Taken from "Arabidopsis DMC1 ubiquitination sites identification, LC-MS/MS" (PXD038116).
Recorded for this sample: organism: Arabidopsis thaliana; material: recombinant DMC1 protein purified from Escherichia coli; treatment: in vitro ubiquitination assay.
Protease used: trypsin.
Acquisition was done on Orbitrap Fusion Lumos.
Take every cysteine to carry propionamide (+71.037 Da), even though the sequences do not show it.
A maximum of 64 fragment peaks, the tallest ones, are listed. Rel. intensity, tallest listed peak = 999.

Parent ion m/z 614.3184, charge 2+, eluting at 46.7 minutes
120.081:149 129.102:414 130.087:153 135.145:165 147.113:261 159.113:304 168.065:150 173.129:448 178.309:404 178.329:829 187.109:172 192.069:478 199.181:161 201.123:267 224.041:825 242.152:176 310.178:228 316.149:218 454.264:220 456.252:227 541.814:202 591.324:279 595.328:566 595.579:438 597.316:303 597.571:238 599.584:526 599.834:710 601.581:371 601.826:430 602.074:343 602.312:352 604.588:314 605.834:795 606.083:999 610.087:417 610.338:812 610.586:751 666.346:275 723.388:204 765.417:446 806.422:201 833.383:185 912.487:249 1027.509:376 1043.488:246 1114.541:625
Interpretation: LSDFVEQVYK
Confidence in the match: 0.99
Elemental formula: C57H86N12O18
Precursor mass error: +3.2 ppm
Cleavages seen: 7 of 9
Precursor neutral mass: 1226.622 Da
Order taken from the database: E6-V8
Assigned peaks: {"y1+ +K": 147.113, "y2+ +Y": 310.178, "y5+ +EQV": 666.346, "y6+ +V": 765.417, "y7+ +F": 912.487, "y8+ +D": 1027.509, "y9+ +S": 1114.541, "b2+ +LS": 201.123, "b3+ +D": 316.149, "y1-H2O+": 129.102, "y1-NH3+": 130.087, "a2+": 173.129, "F immonium": 120.081}